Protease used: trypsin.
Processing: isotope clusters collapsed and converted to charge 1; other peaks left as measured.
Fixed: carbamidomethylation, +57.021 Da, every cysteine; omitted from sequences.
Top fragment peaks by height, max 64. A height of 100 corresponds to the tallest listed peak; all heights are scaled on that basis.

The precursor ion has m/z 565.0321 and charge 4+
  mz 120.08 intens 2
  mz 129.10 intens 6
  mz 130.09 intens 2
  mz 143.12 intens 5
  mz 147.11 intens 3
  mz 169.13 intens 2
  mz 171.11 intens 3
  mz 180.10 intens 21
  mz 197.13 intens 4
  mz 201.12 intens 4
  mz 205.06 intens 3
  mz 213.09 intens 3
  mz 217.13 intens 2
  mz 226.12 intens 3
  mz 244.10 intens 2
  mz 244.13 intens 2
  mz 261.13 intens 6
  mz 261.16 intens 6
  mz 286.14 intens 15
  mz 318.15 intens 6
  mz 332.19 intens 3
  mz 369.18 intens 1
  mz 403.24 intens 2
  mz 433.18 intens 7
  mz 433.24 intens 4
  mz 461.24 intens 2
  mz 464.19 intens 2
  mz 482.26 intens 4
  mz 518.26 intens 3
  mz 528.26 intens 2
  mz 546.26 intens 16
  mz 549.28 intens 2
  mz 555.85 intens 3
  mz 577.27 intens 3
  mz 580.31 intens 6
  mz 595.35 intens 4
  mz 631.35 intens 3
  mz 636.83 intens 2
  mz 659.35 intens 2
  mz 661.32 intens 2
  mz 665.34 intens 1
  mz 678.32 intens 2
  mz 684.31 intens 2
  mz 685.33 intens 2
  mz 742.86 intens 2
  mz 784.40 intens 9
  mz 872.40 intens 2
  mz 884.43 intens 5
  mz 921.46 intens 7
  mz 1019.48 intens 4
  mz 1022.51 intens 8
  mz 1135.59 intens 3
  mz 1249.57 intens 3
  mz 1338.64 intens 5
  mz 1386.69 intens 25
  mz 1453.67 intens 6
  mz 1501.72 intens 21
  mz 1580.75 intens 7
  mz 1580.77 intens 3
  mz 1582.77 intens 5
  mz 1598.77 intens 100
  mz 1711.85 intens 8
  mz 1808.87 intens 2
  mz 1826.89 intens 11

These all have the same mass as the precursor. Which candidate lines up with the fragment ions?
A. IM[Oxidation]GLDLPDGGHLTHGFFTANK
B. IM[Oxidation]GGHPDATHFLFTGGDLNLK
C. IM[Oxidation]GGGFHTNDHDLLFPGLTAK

A, namely IM[Oxidation]GLDLPDGGHLTHGFFTANK.

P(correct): 0.99
What each peak is: 1598.77 = y15, 1386.69 = y13, 1501.72 = y14, 546.26 = b5, 286.14 = internal-GLD, 1826.89 = y17, 784.40 = y7, 1711.85 = y16, 1022.51 = y9, 1580.75 = y15-H2O, 433.18 = internal-M[Oxidation]GLD, 921.46 = y8, 580.31 = y5, 318.15 = b3, 261.13 = b2, 261.16 = y2, 129.10 = y1-H2O, 143.12 = internal-GL-CO, 433.24 = y4, 482.26 = b5-CH4SO, 595.35 = b6-CH4SO, 197.13 = b2-CH4SO, 171.11 = internal-GL, 205.06 = internal-M[Oxidation]G, 147.11 = y1, 332.19 = y3, 577.27 = internal-PDGGHL, 213.09 = internal-PD, 518.26 = a5, 1135.59 = y10, 631.35 = a6, 120.08 = Imm-F, 461.24 = y8²⁺, 742.86 = y14-NH3²⁺, 464.19 = internal-PDGGH, 659.35 = b6, 636.83 = y11²⁺, 1808.87 = y17-H2O, 244.13 = y2-NH3, 130.09 = y1-NH3, 665.34 = y12²⁺